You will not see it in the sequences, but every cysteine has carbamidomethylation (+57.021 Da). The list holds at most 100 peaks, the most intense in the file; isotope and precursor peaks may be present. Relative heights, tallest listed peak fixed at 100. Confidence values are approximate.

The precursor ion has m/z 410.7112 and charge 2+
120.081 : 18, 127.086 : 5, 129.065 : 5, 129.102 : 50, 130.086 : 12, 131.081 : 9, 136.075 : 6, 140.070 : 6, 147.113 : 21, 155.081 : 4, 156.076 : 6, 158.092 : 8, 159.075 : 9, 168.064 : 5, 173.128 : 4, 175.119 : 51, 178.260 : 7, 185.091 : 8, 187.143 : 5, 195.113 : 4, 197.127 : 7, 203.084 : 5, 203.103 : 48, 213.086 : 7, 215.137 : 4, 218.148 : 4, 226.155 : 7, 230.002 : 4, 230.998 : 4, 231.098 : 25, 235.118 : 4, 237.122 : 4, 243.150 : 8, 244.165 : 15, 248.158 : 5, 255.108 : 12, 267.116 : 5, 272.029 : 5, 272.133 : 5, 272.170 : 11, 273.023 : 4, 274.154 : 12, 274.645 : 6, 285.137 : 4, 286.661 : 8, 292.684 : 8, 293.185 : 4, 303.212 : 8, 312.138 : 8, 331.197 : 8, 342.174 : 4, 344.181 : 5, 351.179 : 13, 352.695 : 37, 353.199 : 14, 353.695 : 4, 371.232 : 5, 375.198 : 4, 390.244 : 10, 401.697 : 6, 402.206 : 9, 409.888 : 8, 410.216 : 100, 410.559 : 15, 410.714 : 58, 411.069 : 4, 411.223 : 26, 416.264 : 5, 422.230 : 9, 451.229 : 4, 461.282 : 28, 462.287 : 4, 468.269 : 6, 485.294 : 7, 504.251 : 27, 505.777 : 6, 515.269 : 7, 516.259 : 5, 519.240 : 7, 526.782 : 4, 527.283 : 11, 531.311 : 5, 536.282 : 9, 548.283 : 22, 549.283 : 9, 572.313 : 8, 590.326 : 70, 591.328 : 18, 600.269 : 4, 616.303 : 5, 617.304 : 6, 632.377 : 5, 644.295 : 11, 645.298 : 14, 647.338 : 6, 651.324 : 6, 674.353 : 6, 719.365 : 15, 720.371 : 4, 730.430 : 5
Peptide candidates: {"TEEASKR": "99%"}
Chemical formula: C32H57N11O14 | Monoisotopic mass: 819.4086 Da | Mass error: -1.0 ppm | Explained intensity: 32% | Cleavages seen: 6 of 6 | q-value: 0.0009 | Source protein: Isocitrate dehydrogenase [NAD] subunit alpha, mitochondrial (Idh3a, Q9D6R2) | Location: 172-178 | Organism: Mus musculus | Neutral mass: 819.408 Da | Specificity: one end was not made by the enzyme | Residues whose order the peaks leave open: none
Labelled peaks: 175.119 (y1 +R); 303.212 (y2 +K); 390.244 (y3 +S); 461.282 (y4 +A); 590.326 (y5 +E); 719.365 (y6 +E); 231.098 (b2 +TE); 158.092 (y1-NH3); 572.313 (y5-H2O); 286.661 (y5-H2O^2+); 351.179 (y6-H2O^2+); 213.086 (b2-H2O); 203.103 (a2); 410.714 (parent^2+); 462.287 (y4 iso1); 591.328 (y5 iso1); 720.371 (y6 iso1)

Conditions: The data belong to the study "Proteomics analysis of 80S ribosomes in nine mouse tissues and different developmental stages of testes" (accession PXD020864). The biological source of the sample is Mus musculus. The sample: material: brain; time: adult; extract: 80S ribosome (monosome) proteins. Proteolytic enzyme: trypsin. Which instrument and fragmentation? Orbitrap Fusion Lumos and HCD.